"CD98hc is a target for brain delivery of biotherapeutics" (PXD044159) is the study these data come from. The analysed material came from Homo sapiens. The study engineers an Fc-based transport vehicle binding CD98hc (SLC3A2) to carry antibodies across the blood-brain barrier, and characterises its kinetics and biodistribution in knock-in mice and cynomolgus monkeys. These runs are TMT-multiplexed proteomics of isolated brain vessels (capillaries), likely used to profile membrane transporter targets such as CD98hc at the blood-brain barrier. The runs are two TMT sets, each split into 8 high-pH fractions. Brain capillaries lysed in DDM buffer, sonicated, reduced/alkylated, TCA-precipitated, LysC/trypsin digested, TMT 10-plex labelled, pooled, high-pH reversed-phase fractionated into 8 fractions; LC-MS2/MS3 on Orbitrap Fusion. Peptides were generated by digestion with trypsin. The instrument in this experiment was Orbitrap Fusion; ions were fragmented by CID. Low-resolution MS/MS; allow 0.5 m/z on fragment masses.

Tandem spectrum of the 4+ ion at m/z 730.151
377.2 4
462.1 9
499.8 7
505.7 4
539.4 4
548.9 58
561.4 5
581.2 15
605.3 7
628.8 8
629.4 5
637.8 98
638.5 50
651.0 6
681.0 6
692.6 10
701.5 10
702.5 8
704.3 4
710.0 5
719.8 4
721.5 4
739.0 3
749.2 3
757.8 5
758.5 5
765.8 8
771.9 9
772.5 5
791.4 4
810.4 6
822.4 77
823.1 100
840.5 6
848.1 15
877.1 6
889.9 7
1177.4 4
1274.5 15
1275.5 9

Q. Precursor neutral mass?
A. Take the m/z, subtract 1.00728, multiply what remains by 4, and you get 2916.575 Da.

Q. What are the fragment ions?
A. 637.8 (y12++); 822.4 (b12++); 548.9 (b12+++); 581.2 (b13+++); 848.1 (b21+++); 1274.5 (y12); 692.6 (b10-H2O++); 701.5 (b10++); 1275.5 (y12 isotope); 771.9 (b19+++); 628.8 (y12-H2O++); 605.3 (y5); 651.0 (b9++); 704.3 (y6); 1177.4 (y11); 791.4 (y7); 377.2 (y3)

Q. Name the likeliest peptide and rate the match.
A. (+229.16)-LRVEHLPLLTIEPPSDSSVDLSDR
Confidence: confident